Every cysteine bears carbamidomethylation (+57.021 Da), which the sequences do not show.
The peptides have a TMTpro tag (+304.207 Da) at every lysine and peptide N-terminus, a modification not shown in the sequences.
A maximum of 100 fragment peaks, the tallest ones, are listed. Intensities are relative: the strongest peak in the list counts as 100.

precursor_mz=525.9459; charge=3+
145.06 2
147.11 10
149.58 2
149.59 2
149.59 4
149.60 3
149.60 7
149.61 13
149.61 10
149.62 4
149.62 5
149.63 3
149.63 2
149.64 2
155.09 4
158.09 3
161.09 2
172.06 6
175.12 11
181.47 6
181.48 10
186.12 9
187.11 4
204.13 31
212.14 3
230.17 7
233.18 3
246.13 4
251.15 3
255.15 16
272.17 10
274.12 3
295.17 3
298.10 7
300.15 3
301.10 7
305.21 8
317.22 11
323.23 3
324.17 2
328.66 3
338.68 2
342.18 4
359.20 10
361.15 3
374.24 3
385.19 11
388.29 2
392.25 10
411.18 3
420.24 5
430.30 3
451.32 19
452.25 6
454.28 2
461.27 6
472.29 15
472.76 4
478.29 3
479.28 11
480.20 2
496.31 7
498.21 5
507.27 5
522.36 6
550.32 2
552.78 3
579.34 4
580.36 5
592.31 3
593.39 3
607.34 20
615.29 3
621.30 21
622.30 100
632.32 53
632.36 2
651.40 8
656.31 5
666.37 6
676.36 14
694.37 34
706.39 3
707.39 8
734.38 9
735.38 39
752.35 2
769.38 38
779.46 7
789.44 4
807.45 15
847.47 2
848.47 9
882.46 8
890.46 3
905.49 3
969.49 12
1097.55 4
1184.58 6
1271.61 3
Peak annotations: 175.12 = y1 +R; 272.17 = y2 +P; 359.20 = y3 +S; 472.29 = y4 +L; 632.32 = y5 +C; 769.38 = y6 +H; 385.19 = y6++; 882.46 = y7 +L; 969.49 = y8 +S; 1097.55 = y9 +Q; 1184.58 = y10 +S; 392.25 = b1 +S; 479.28 = b2 +S; 607.34 = b3 +Q; 694.37 = b4 +S; 807.45 = b5 +L; 472.76 = b6++ +H; 552.78 = b7++ +C; 158.09 = y1-NH3; 255.15 = y2-NH3; 342.18 = y3-NH3; 454.28 = y4-H2O; 615.29 = y5-NH3; 752.35 = y6-NH3; 461.27 = b2-H2O; 676.36 = b4-H2O; 789.44 = b5-H2O; 579.34 = a3; 666.37 = a4; 779.46 = a5; 361.15 = internal CLS; 411.18 = internal LHC; 498.21 = internal SLHC; 305.21 = intact tag
Likeliest peptide: SSQSLHCLSPR (99%)
Formula: C59[13C]7H111N19[15N]2O21S; Theoretical neutral mass: 1574.8160 Da; Share of listed intensity explained: 42%; Backbone bonds with an ion: 10 of 10; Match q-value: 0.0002; Precursor neutral mass: 1574.816 Da

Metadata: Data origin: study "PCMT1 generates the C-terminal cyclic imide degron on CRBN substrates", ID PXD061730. The study's record names Homo sapiens and Mus musculus. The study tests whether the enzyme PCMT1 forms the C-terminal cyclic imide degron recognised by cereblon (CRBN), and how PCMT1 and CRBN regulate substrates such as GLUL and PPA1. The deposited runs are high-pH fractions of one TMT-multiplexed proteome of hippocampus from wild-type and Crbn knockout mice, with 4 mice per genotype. Experimental condition: run type: fraction series; material: hippocampus; tmt channels: wild type and Crbn knockout mice (4 each); fraction: 10. Peptides were produced with trypsin as the protease. Acquisition details: instrument Orbitrap Eclipse, fragmentation HCD.